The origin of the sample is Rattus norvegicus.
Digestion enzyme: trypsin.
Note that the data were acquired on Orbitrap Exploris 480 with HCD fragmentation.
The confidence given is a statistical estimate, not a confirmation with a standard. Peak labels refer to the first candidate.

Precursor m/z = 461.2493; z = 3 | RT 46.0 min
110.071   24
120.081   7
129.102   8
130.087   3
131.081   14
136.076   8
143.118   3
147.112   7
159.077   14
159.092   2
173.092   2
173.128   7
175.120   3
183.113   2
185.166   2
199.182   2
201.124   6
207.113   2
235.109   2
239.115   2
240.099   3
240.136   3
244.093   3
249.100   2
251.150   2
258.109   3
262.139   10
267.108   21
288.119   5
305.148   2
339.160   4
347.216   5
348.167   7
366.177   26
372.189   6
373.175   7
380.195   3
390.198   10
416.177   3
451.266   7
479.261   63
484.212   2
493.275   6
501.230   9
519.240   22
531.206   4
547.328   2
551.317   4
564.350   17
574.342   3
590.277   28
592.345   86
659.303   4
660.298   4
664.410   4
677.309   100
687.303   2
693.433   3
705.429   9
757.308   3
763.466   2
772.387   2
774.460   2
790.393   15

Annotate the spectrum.
| m/z | ion |
|---|---|
| 147.112 | y1 |
| 262.139 | y2 |
| 390.198 | y3 |
| 519.240 | y4 |
| 590.277 | y5 |
| 677.309 | y6 |
| 339.160 | y6^2+ |
| 790.393 | y7 |
| 267.108 | b2 |
| 366.177 | b3 |
| 479.261 | b4 |
| 240.136 | b4^2+ |
| 592.345 | b5 |
| 705.429 | b6 |
| 129.102 | y1-18 |
| 130.087 | y1-17 |
| 372.189 | y3-18 |
| 373.175 | y3-17 |
| 501.230 | y4-18 |
| 659.303 | y6-18 |
| 772.387 | y7-18 |
| 249.100 | b2-18 |
| 348.167 | b3-18 |
| 239.115 | a2 |
| 451.266 | a4 |
| 564.350 | a5 |
| 131.081 | internal SA-28 |
| 159.077 | internal SA |
| 173.128 | internal IS-28 |
| 183.113 | internal IS-18 |
| 201.124 | internal IS |
| 240.099 | internal EQ-18 |
| 244.093 | internal QD |
| 258.109 | internal EQ |
| 288.119 | internal SAE |
| 416.177 | internal SAEQ |
| 110.071 | Imm-H |

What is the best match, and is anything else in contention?
HEVLLISAEQDK
Confidence: very strong

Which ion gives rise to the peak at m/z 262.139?
That's y2 at m/z 262.139, in other words the last 2 residues (DK), charge 1+.

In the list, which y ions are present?
y1, y2, y3, y4, y5, y6 and y7.

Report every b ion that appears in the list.
b2, b3, b4, b5 and b6.